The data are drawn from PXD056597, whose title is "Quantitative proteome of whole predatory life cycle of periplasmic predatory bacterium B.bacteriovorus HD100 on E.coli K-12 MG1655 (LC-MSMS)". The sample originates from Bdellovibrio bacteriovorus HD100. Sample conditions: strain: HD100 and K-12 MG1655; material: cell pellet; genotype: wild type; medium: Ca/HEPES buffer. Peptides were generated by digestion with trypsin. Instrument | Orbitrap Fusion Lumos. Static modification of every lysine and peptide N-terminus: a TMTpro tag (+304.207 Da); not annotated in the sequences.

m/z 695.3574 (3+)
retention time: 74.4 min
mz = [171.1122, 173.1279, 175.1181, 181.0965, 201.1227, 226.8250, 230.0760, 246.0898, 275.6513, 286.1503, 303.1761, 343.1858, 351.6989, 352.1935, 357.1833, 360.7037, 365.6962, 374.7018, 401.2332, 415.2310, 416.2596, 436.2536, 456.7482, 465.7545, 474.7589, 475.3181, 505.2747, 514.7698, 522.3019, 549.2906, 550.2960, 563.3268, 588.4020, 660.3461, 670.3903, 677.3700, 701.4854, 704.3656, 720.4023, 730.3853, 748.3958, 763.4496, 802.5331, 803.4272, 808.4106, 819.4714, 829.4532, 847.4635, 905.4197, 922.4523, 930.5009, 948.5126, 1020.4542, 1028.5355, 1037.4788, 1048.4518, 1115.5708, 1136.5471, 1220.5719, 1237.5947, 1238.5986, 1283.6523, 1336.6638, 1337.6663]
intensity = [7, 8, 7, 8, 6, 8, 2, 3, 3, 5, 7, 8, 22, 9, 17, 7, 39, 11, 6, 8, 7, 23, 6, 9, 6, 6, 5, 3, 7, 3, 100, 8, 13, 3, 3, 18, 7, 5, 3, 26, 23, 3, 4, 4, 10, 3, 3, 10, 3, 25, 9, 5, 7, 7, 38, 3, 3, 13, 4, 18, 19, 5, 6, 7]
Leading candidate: MNPTVTVDNMNFIQR, 99%
Mods: only the fixed ones | Formula: C83[13C]7H147N23[15N]2O27S2 | Monoisotopic mass: 2083.0515 Da | Mass error: -0.6 ppm | Matched intensity: 64% | Bond coverage: 13 of 14 | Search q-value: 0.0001 | Source protein: Adventurous gliding motility protein R (aglR, Q6MPL4) | Protein's organism: Bdellovibrio bacteriovorus
Peak labels:
* 173.1279 = internal TV-CO
* 175.1181 = y1
* 201.1227 = internal TV
* 230.0760 = internal DN
* 246.0898 = internal NM
* 286.1503 = y2-NH3
* 303.1761 = y2
* 416.2596 = y3
* 436.2536 = b1
* 522.3019 = a2
* 550.2960 = b2
* 563.3268 = y4
* 660.3461 = y5-NH3
* 677.3700 = y5
* 720.4023 = a4
* 730.3853 = b4-H2O
* 748.3958 = b4
* 808.4106 = y6
* 819.4714 = a5
* 829.4532 = b5-H2O
* 847.4635 = b5
* 905.4197 = y7-NH3
* 922.4523 = y7
* 930.5009 = b6-H2O
* 948.5126 = b6
* 1020.4542 = y8-NH3
* 1037.4788 = y8
* 1136.5471 = y9
* 1220.5719 = y10-NH3
* 1237.5947 = y10
* 1238.5986 = y10 isotope
* 1336.6638 = y11
* 1337.6663 = y11 isotope
Another precursor seems to contribute: AVLITPASPQELETGVR (3+), giving b2 475.3181, b3 588.4020, b4 701.4854, b5 802.5331, y7 803.4272, y9 1028.5355, y10 1115.5708, y12 1283.6523